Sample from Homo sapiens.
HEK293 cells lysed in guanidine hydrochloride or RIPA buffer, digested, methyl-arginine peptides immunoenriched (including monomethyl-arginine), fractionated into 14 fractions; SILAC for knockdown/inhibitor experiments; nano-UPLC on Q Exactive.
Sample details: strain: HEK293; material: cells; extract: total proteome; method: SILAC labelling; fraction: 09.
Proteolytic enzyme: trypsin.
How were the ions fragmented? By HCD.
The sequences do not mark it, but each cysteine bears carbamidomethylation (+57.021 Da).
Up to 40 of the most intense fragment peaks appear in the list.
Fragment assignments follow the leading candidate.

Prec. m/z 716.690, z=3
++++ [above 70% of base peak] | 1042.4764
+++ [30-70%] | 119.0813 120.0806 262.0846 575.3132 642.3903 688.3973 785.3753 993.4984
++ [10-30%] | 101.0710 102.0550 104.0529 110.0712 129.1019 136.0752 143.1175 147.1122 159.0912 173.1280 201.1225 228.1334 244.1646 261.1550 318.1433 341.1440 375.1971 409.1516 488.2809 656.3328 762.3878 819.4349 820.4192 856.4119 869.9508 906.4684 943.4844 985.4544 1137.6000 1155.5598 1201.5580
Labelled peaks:
  1042.4764 b9
  575.3132 y5
  785.3753 b6
  993.4984 y9
  688.3973 y6
  856.4119 b7
  985.4544 b8
  228.1334 int. LN
  375.1971 y3
  102.0550 imm E
  129.1019 y1-H2O
  906.4684 y8
  488.2809 y4
  147.1122 y1
  819.4349 y7
  104.0529 imm M
  201.1225 int. IS
  656.3328 b5
  101.0710 imm Q
  173.1280 int. IS-CO
  261.1550 y2
  1155.5598 b10
Best hit: RIQEEEAEGISSMLSLNNK (99%)
Monoisotopic mass: 2147.0528 Da
Explained intensity: 59%
Bond coverage: 14 of 18
Protein's organism: Homo sapiens
Observed mass: 2147.048 Da